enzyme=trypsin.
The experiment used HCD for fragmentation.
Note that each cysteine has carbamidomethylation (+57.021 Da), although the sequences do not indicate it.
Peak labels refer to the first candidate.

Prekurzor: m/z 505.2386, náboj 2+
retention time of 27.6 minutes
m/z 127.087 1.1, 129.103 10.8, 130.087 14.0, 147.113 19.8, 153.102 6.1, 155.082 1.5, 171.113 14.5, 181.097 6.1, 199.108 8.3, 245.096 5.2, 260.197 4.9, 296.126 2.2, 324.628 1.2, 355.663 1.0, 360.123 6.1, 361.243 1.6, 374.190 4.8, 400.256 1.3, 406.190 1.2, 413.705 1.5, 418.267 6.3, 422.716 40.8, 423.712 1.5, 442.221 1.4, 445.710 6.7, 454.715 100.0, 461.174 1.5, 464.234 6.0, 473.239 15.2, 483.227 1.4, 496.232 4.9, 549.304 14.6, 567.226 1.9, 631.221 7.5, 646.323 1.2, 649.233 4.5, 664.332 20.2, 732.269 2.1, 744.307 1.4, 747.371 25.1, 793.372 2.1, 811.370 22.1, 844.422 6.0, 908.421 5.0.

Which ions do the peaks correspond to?
147.113 y(1); 260.197 y(2); 361.243 y(3); 418.267 y(4); 549.304 y(5); 664.332 y(6); 811.370 y(7); 406.190 y(7)(2+); 908.421 y(8); 454.715 y(8)(2+); 199.108 b(2); 461.174 b(4); 649.233 b(6); 129.103 y(1)-H2O; 130.087 y(1)-NH3; 400.256 y(4)-H2O; 646.323 y(6)-H2O; 747.371 y(7)-CH4SO; 374.190 y(7)-CH4SO(2+); 844.422 y(8)-CH4SO; 422.716 y(8)-CH4SO(2+); 445.710 y(8)-H2O(2+); 181.097 b(2)-H2O; 631.221 b(6)-H2O; 732.269 b(7)-H2O; 171.113 a(2); 473.239 precursor-CH4SO(2+); 496.232 precursor-H2O(2+); 245.096 internal PM(ox); 360.123 internal PM(ox)D

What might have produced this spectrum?
* TPM(ox)DMGTIK: 0.99

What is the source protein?
Bromodomain-containing protein 4 (BRD4, O60885), residues 103 to 111.

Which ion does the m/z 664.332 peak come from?
m/z 664.332 corresponds to y(6), i.e. the last 6 residues (DMGTIK), charge 1+.